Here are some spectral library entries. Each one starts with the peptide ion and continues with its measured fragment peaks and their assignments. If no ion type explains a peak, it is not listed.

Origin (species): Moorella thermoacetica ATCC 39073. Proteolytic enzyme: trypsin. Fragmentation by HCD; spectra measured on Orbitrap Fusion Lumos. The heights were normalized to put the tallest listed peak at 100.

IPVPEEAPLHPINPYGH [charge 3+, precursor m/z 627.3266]
110.072 53 Imm-H
141.103 18 int. AP-28
156.077 59 y1
169.098 32 int. AP
169.134 95 int. PV-28
183.149 46 a2
197.129 100 int. PV
211.144 80 b2
213.099 46 y2
227.103 22 int. PE
310.213 34 b3
356.146 22 int. PEE
399.200 21 y7^2
427.181 25 int. PEEA
473.216 59 y4
524.261 48 y14^3
585.304 19 int. PINPY
587.257 28 y5
637.322 18 int. PEEAPL
737.362 17 y13^2
785.887 82 y14^2
797.395 97 y7
946.525 18 b9
1144.589 31 y10
Confidence: confident, 99%

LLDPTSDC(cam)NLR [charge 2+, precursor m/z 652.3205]
171.113 6 int. PT-28
175.120 11 y1
199.107 4 int. PT
199.180 38 a2
227.175 14 b2
342.204 11 b3
424.190 5 y7-18^2
481.722 35 y8^2
539.236 5 y9^2
562.277 15 y4
677.307 12 y5
764.335 31 y6
865.385 27 y7
944.423 5 y8-18
945.408 4 y8-17
962.436 100 y8
1077.463 42 y9
1190.554 3 y10
Confidence: confident, 99%

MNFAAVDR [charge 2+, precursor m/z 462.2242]
120.081 8 Imm-F
175.119 39 y1
191.118 5 int. FA-28
218.095 5 a2
219.113 5 int. FA
229.064 19 b2-17
234.124 10 int. NF-28
246.091 54 b2
262.119 5 int. NF
273.120 9 y2-17
290.148 11 y2
333.157 5 int. NFA
372.186 4 y3-17
376.133 6 b3-17
389.215 19 y3
393.159 10 b3
443.226 4 y4-17
460.252 80 y4
531.289 85 y5
678.358 100 y6
775.373 16 y7-17
792.401 57 y7
Confidence: confident, 99%